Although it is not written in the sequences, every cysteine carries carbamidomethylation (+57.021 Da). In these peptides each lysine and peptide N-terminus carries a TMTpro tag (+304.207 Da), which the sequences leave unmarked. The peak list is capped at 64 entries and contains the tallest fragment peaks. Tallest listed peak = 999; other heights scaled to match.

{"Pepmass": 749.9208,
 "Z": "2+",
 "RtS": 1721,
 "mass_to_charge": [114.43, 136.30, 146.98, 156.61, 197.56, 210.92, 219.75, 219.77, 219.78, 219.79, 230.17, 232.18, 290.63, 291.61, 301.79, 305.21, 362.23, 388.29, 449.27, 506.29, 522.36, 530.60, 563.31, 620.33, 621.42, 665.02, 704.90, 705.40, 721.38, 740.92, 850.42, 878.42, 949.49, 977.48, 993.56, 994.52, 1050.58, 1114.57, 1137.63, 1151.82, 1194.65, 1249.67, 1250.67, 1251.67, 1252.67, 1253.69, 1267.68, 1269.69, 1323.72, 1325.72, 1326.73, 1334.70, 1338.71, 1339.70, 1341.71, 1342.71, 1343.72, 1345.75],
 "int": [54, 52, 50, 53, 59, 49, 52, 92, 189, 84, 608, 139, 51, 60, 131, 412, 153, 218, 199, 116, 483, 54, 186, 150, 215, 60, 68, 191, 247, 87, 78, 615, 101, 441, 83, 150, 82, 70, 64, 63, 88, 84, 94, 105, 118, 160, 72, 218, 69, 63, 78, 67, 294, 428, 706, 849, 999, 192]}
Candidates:
1) GSGGGEEVKA [almost certain, 99%]
Modifications: only the fixed ones
Formula: C51[13C]14H109N13[15N]4O22
Mass error: -0.9 ppm
Explained intensity: 33%
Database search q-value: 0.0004
Precursor neutral mass: 1497.827 Da
Ion assignments: tag ion (305.21); b1 (362.23); b2 (449.27); b3 (506.29); y2 (522.36); b4 (563.31); b5 (620.33); y3 (621.42); b9++ (705.40); prec-H2O++ (740.92); a7 (850.42); b7 (878.42); a8 (949.49); b8 (977.48); y7 (993.56); y8 (1050.58)

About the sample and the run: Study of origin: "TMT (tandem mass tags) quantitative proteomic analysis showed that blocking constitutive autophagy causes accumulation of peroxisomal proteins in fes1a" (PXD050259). Derived from Arabidopsis thaliana. Sample conditions: material: seedlings; medium: MS solid medium. Proteins were digested with trypsin. The measurements used Q Exactive HF as the mass spectrometer and HCD for fragmentation.